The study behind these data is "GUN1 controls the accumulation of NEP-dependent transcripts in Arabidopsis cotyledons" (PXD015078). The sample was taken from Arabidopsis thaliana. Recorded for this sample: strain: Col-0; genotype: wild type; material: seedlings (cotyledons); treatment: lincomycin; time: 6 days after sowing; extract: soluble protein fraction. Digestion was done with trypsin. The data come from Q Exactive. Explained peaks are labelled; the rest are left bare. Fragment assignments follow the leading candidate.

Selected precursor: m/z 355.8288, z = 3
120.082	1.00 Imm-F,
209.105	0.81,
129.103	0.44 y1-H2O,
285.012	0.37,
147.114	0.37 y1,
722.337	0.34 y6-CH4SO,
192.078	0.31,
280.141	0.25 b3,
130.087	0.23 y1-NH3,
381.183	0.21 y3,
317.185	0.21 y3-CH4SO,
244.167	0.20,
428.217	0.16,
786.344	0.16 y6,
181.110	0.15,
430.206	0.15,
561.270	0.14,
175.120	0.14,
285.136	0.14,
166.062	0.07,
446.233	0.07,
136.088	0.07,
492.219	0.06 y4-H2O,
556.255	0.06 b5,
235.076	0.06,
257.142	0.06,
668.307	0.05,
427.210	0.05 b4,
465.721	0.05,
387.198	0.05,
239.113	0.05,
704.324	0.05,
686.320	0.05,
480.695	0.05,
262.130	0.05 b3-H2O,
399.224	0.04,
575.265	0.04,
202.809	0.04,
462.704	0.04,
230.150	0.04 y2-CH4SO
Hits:
1. AAHFEESM[Oxidation]K - fairly high, 95%
Modified residues: oxidation on M8 | Monoisotopic mass: 1064.4597 Da | Bonds covered: 5 of 8 | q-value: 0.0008 | Measured neutral mass: 1064.465 Da